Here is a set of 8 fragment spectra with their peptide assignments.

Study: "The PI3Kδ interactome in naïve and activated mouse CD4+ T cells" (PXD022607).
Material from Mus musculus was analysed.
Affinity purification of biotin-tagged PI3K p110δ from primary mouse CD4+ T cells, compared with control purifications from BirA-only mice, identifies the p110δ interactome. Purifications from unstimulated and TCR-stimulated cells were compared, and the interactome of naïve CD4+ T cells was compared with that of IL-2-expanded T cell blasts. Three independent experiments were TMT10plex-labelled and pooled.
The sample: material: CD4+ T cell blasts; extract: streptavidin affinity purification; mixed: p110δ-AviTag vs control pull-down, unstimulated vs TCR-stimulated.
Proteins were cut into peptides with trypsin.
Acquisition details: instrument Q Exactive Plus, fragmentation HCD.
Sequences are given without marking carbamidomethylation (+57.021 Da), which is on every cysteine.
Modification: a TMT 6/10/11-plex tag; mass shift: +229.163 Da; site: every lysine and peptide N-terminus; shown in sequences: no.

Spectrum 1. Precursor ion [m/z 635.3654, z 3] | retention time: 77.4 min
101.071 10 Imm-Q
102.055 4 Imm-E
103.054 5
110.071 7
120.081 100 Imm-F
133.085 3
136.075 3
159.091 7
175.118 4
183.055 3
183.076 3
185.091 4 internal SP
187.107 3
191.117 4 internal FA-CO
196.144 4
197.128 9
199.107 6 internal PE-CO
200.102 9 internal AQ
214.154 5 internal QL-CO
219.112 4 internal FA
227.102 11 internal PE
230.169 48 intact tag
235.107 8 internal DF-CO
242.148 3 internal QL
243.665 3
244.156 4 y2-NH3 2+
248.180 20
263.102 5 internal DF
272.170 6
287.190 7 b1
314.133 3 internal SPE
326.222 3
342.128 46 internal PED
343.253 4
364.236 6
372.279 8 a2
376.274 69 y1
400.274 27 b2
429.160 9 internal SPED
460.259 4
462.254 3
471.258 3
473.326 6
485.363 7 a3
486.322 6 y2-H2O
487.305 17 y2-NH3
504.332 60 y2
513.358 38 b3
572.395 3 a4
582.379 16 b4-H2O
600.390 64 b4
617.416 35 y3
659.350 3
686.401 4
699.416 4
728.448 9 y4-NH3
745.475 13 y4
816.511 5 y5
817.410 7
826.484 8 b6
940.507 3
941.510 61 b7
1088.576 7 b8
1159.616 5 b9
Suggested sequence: GLISPEDFAQLQK 0.99
PTMs: only the fixed ones
Chemical formula: C81[13C]8H144N18[15N]2O25
Cleavages seen: 11 of 12

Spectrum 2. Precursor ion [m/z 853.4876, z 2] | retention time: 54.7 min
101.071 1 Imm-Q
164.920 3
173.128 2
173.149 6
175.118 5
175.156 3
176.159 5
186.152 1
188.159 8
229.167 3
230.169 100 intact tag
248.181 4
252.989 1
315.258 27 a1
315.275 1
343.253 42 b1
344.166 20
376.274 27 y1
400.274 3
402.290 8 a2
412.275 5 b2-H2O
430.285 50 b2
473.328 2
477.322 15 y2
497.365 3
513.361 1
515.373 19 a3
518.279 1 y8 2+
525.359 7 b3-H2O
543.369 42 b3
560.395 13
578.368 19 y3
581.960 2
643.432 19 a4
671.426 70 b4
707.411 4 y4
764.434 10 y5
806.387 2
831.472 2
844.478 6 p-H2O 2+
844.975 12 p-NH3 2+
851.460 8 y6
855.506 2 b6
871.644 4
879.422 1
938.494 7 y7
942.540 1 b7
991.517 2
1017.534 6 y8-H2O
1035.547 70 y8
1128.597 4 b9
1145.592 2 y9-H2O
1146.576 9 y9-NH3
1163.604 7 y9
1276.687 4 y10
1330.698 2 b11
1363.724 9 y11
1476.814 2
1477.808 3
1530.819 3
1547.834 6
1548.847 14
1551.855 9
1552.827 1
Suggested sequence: LSLQPSSGETTK 0.99
PTMs: only the fixed ones
Chemical formula: C68[13C]8H130N16[15N]2O25
Cleavages seen: 11 of 11

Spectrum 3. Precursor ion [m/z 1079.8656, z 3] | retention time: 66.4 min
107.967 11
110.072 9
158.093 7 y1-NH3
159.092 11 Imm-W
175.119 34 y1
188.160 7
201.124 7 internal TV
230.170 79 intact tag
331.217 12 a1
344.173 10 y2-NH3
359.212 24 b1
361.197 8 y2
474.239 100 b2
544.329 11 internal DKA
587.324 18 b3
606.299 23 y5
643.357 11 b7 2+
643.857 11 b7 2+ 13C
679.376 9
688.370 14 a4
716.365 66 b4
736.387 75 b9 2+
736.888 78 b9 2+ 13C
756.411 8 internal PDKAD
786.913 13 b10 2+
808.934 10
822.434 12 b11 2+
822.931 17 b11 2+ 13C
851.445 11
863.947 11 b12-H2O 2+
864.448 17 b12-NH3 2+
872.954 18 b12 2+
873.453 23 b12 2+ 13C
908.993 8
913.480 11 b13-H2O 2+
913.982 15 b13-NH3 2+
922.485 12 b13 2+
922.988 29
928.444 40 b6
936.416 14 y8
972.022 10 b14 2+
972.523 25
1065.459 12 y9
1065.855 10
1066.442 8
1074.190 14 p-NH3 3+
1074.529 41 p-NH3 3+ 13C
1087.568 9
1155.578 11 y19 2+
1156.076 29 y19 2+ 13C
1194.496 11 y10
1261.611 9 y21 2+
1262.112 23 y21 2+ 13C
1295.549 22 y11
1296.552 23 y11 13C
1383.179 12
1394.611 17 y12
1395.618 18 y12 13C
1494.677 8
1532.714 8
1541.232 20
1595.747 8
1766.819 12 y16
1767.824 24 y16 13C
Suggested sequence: EDLEPDKADTATVVTEENSEASSWR 0.99
PTMs: only the fixed ones
Chemical formula: C131[13C]8H219N33[15N]2O53
Cleavages seen: 18 of 24

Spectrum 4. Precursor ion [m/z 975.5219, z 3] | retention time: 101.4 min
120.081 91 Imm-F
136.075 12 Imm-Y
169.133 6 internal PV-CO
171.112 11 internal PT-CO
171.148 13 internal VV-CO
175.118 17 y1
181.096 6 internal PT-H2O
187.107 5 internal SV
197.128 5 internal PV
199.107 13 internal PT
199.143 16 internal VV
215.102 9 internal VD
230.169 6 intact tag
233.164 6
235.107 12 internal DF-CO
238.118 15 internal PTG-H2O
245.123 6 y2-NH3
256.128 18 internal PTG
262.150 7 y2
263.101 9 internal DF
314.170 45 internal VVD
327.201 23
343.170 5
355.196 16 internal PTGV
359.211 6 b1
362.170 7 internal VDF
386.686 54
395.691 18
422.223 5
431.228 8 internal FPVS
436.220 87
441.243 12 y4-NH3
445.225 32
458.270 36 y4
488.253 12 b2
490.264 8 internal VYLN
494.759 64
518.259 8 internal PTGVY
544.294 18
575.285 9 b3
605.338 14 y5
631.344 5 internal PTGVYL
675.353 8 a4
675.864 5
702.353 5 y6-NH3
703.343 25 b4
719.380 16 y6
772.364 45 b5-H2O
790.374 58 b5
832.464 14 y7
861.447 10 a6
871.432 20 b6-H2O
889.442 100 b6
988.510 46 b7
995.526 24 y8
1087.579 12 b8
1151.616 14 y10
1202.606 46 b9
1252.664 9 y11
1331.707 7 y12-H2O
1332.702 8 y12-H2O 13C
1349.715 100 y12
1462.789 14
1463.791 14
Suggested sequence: EESQSVVVDFLLPTGVYLNFPVSR 0.99
PTMs: only the fixed ones
Chemical formula: C132[13C]4H211N30[15N]O40
Cleavages seen: 19 of 23

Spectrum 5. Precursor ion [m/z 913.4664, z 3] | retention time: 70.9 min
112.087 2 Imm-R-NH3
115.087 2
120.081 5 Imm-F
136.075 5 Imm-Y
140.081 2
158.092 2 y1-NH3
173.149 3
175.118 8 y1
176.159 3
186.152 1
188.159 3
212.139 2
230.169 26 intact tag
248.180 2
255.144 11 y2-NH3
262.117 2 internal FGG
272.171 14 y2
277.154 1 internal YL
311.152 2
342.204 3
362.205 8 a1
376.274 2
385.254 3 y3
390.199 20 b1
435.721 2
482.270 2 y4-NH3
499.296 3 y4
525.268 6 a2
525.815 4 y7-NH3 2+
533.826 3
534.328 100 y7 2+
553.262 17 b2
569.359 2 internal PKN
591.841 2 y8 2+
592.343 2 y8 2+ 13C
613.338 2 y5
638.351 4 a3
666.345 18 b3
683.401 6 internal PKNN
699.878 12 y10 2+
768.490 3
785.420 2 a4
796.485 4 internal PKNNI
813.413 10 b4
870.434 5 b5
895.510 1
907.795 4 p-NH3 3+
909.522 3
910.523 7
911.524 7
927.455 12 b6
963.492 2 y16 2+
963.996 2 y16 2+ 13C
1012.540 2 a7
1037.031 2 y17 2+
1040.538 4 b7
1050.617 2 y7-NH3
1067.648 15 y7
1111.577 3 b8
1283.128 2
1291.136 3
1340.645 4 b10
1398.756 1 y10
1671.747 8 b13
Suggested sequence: CYLFGGLANDSEDPKNNIPR 0.99
PTMs: only the fixed ones
Chemical formula: C114[13C]8H190N30[15N]2O37S
Cleavages seen: 16 of 19

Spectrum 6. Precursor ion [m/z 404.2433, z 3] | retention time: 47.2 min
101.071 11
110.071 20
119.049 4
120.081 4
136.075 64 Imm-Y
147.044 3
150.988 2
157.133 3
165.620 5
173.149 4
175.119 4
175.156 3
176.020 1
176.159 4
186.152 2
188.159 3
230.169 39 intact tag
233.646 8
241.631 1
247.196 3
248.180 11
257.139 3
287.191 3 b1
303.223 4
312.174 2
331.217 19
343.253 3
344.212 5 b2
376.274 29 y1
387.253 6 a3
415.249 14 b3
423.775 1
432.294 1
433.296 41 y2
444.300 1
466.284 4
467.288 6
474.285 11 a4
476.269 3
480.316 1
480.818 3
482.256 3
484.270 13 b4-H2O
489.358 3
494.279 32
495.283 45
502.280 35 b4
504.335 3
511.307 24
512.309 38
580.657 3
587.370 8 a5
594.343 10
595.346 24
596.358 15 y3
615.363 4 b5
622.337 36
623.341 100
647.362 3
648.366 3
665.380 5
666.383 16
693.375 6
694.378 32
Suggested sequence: GGASIYGK 0.99
PTMs: only the fixed ones
Chemical formula: C49[13C]8H93N11[15N]2O15
Cleavages seen: 7 of 7

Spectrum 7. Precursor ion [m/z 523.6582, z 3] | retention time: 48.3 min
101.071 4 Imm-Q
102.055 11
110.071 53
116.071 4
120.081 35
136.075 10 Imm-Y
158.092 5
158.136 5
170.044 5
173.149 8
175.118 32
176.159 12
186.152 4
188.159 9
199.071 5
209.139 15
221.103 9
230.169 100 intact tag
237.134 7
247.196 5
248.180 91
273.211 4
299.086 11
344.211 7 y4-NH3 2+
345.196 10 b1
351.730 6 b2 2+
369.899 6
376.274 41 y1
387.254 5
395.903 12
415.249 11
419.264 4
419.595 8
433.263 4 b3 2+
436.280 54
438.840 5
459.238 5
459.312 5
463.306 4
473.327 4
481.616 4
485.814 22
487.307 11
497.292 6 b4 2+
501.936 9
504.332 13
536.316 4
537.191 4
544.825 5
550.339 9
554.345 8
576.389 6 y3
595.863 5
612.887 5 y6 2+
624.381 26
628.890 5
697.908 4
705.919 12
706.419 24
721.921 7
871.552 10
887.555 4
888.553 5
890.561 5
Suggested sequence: DKYQSLK 0.90
PTMs: only the fixed ones
Chemical formula: C63[13C]12H124N13[15N]3O19
Cleavages seen: 5 of 6

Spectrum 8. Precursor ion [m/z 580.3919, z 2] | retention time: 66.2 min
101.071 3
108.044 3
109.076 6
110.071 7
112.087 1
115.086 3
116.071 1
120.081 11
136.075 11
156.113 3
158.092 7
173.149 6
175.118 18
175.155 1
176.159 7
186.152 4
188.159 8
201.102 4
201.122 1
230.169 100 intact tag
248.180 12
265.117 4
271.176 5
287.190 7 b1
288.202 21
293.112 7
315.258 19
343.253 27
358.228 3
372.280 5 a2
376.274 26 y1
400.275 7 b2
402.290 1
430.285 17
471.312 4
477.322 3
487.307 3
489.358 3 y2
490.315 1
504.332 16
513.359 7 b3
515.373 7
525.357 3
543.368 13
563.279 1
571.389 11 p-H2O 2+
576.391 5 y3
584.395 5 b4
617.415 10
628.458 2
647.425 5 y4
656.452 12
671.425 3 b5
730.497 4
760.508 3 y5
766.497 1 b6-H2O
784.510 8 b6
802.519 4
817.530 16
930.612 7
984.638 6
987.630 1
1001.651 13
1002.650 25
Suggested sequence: GLLASIK 0.98
PTMs: only the fixed ones
Chemical formula: C48[13C]8H100N10[15N]2O13
Cleavages seen: 6 of 6